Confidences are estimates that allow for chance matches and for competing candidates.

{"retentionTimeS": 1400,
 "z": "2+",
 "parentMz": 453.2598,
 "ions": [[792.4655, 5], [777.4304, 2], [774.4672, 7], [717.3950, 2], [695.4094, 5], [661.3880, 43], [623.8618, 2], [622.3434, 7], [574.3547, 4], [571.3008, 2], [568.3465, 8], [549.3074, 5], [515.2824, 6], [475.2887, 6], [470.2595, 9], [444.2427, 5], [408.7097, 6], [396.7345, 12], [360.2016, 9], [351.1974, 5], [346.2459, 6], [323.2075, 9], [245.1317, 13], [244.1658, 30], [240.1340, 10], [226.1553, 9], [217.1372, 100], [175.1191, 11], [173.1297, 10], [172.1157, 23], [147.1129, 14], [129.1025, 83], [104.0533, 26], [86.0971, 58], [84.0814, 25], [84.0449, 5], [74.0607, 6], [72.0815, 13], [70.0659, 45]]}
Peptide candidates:
* MISVEKAK	99%
Mods: none | Elemental formula: C39H72N10O12S | Mass error: -0.2 ppm | Explained intensity: 63% | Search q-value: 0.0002 | Precursor neutral mass: 904.505 Da | Stretches of unproven order: K6-A7
Ions assigned: a2 at 217.1372, y1-H2O at 129.1025, imm(L/I) at 86.0971, y6 at 661.3880, imm(M) at 104.0533, imm(K-NH3) at 84.0814, y1 at 147.1129, imm(V) at 72.0815, b2 at 245.1317, y7 at 774.4672, y3 at 346.2459, y4 at 475.2887, imm(E-H2O) at 84.0449, internal-SVEK at 444.2427, y5 at 574.3547

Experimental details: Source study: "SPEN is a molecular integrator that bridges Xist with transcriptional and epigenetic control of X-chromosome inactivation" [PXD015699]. The sample comes from Mus musculus. The sample: material: nuclear extract; extract: GFP-trap immunoprecipitate. The protein sample was treated with trypsin for digestion. These are HCD spectra acquired on Q Exactive HF-X.